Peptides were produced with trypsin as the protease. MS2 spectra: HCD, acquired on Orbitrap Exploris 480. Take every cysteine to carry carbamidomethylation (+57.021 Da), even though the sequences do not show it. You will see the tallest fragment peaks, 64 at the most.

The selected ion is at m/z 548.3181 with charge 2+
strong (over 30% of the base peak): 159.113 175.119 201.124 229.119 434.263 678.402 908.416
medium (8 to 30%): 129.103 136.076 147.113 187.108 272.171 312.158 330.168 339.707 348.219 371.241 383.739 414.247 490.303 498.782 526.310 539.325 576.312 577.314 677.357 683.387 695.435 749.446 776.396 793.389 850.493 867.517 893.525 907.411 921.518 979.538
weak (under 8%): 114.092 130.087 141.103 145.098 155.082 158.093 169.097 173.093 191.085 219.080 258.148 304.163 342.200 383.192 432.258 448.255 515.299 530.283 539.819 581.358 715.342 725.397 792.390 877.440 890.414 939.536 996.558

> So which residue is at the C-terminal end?
Arginine [R].

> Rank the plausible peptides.
VETAPARPVR
Certainty: 0.99

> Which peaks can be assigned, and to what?
175.119,y1
434.263,y8^2
678.402,y6-NH3
229.119,b2
201.124,a2
850.493,y8-NH3
339.707,y6-NH3^2
330.168,b3
498.782,y9^2
893.525,a9
695.435,y6
921.518,b9
348.219,y6^2
371.241,y3
749.446,y7-NH3
867.517,y8
312.158,b3-H2O
383.739,y7^2
979.538,y9-NH3
169.097,int AP
158.093,y1-NH3
383.192,b4-H2O
725.397,b7
173.093,int TA
141.103,int AP-CO
996.558,y9
155.082,int TA-H2O
581.358,y5-NH3
145.098,int TA-CO
Likely interfering peptide: SVDDTGASVSR, charge 2, m/z 547.26; its peaks: b2 187.108, y4 448.255, y6 576.312, y7 677.357, y8 792.390, y9 907.411